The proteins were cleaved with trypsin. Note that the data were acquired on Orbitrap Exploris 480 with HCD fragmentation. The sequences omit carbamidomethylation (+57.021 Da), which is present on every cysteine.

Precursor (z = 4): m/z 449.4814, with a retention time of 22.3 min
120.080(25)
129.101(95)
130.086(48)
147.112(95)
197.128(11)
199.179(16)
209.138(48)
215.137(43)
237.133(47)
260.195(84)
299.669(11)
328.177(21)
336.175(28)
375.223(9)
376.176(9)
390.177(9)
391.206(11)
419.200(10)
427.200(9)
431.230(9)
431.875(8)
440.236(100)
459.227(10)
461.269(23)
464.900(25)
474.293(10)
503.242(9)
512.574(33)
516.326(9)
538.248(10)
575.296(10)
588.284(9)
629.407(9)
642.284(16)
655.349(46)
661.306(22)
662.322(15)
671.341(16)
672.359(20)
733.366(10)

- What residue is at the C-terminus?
  K, lysine.

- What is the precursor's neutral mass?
  1793.896 Da; that is (m/z − 1.00728) times 4.

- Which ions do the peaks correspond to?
  147.112	y1
260.195	y2
375.223	y3
474.293	y4
237.133	b2
642.284	b5
390.177	b6++
661.306	b11++
512.574	b13+++
129.101	y1-H2O
130.086	y1-NH3
209.138	a2
120.080	immonium F

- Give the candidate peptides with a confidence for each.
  {"HVFEEHGKVEEVDIK": "almost certain"}

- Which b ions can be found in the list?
  b2, b5, b6, b11 and b13.

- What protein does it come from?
  RRM domain-containing protein (grld-1, H2KYB8), residues 187 to 201.